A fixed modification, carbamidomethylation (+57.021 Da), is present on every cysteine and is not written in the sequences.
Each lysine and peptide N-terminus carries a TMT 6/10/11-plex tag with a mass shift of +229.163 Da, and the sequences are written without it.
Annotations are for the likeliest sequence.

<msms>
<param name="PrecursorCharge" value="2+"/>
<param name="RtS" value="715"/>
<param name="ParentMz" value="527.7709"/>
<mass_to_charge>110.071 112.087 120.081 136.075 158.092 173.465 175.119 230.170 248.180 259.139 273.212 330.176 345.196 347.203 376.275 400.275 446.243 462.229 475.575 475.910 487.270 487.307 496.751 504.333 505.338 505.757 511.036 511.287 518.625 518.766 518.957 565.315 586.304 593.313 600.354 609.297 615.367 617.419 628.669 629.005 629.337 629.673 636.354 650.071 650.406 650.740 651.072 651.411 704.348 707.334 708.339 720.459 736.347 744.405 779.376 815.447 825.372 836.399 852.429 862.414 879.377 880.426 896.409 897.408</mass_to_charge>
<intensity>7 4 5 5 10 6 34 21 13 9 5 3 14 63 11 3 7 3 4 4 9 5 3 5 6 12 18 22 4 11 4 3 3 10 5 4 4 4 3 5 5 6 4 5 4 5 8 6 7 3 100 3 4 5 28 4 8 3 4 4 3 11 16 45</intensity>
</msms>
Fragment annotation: 175.119 [y1]; 347.203 [y3]; 462.229 [y4]; 609.297 [y5]; 345.196 [b1]; 446.243 [b2]; 593.313 [b3]; 708.339 [b4]; 779.376 [b5]; 880.426 [b6]; 158.092 [y1-NH3]; 259.139 [y2-NH3]; 330.176 [y3-NH3]; 862.414 [b6-H2O]; 565.315 [a3]; 852.429 [a6]; 518.766 [parent-H2O²⁺]; 112.087 [R-NH3 immonium]; 120.081 [F immonium]; 230.170 [cleaved tag]
Ranked matches:
1. DTFDATR (firm, 99%)
Elemental formula: C42[13C]4H72N11[15N]O16
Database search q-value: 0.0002
Species: Chaetomium thermophilum
Measured neutral mass: 1053.527 Da
Residues the ladder does not order: none

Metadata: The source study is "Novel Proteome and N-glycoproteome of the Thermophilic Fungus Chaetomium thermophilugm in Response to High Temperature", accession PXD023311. The specimen is from Thermochaetoides thermophila. Digested with trypsin. Mass spectrometer Q Exactive Plus, fragmentation HCD.